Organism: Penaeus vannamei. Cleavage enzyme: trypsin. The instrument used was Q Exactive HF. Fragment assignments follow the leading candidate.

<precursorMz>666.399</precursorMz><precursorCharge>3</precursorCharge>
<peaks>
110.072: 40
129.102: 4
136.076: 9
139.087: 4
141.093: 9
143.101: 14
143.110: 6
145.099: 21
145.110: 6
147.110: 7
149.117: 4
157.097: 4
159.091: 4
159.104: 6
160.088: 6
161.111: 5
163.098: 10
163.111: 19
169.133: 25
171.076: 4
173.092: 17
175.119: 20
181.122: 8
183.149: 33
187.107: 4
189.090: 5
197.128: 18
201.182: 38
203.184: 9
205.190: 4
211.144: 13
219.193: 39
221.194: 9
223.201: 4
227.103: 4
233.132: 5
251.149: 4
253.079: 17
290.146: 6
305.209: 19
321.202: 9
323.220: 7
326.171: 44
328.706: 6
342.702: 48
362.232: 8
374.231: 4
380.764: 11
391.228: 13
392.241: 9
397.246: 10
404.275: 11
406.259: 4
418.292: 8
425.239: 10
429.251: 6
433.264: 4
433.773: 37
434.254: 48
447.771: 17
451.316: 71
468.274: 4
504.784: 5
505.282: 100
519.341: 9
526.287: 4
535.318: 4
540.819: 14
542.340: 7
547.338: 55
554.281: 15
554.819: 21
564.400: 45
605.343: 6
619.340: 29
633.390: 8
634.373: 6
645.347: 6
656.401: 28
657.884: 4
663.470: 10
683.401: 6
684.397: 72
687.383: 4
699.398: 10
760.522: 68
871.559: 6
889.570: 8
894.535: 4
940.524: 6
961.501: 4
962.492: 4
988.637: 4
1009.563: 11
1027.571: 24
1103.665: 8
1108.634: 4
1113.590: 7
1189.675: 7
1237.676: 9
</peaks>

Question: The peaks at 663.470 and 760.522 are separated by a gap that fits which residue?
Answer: The gap is 97.052, which matches proline (P), residue mass 97.053.

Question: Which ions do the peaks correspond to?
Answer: 451.316 y1, 564.400 y2, 663.470 y3, 760.522 y4, 380.764 y4(2+), 889.570 y5, 988.637 y6, 1103.665 y7, 434.254 b1, 547.338 b2, 684.397 b3, 342.702 b3(2+), 391.228 b4(2+), 894.535 b5, 447.771 b5(2+), 1009.563 b6, 505.282 b6(2+), 1108.634 b7, 554.819 b7(2+), 1237.676 b8, 619.340 b8(2+), 871.559 y5-18, 406.259 a1, 519.341 a2, 656.401 a3, 169.133 int PV-28, 183.149 int PI-28, 197.128 int PV, 211.144 int PI, 227.103 int EP, 251.149 int IH, 326.171 int PID, 425.239 int PIDV, 554.281 int PIDVE, 110.072 immonium H

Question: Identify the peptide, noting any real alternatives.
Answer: (itraq8)-EIHPIDVEPVIK(itraq8) (0.99)

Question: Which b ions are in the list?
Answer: b1, b2, b3, b4, b5, b6, b7 and b8.

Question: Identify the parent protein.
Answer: GDT1 family protein (C7M84_000512, A0A3R7PS04), residues 9 to 20.

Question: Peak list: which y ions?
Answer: y1, y2, y3, y4, y5, y6 and y7.

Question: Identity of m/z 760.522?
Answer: The peak at m/z 760.522 is y4: the last 4 residues (PVIK), charge 1+.